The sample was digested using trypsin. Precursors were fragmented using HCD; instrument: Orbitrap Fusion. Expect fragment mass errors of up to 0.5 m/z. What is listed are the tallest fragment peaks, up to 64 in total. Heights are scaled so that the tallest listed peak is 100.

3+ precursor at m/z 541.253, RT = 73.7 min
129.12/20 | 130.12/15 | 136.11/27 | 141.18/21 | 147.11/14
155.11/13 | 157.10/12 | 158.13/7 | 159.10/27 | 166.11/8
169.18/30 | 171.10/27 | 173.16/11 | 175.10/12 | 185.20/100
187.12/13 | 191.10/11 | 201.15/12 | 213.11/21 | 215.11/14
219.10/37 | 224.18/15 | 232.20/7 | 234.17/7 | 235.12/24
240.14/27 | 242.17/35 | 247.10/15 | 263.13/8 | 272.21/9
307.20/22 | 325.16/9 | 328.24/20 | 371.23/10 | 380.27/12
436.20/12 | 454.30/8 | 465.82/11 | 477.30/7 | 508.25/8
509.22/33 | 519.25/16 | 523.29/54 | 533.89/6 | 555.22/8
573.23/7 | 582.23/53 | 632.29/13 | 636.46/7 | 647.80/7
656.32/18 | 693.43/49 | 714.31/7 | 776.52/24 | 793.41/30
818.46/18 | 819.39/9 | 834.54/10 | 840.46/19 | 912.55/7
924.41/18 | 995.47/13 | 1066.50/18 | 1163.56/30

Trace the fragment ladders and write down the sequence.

For the precursor at m/z 541.253 in charge state 3+, the neutral mass is 1620.737 Da.

Here is the y series, read from the C-terminus and starting from water plus a proton (19.018):
y1 147.11: +128.09 = K/Q
y2 307.20: +160.09 = C(+57.02)
y3 454.30: +147.10 = F
y4 555.22: +100.92 = T
y5 656.32: +101.10 = T
y6 793.41: +137.09 = H
y7 924.41: +131.00 = M
y8 995.47: +71.06 = A
y9 1066.50: +71.03 = A
y10 1163.56: +97.06 = P
Gap from the last y ion to MH+: 458.18 = residues left unassigned

The b ions, taken from the N-terminus, build up from a proton (1.007):
b2 213.11: +212.10 = a gap (could be D + P, or L/I + V, in either order)
b3 328.24: +115.13 = D

Between the cleavages of b 328.24 and y 1163.56, by the precursor mass: 130.95 = M

Putting the steps together: [212.10]DMPAAMHTTFC[Carbamidomethyl](K/Q). This is not a full sequence.

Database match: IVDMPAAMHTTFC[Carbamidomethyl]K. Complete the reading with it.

212.10 = IV (calculated 212.152)
Peptide mass: 1620.746 Da (calculated).

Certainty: 99%
Fragment assignments:
y1-H2O: 129.12
y1: 147.11
a2: 185.20
b2: 213.11
y2: 307.20
b3: 328.24
y3-H2O: 436.20
y3: 454.30
y9^2: 533.89
y4: 555.22
y10-H2O^2: 573.23
y10^2: 582.23
y11^2: 647.80
y5: 656.32
y6: 793.41
y7: 924.41
y8: 995.47
y9: 1066.50
y10: 1163.56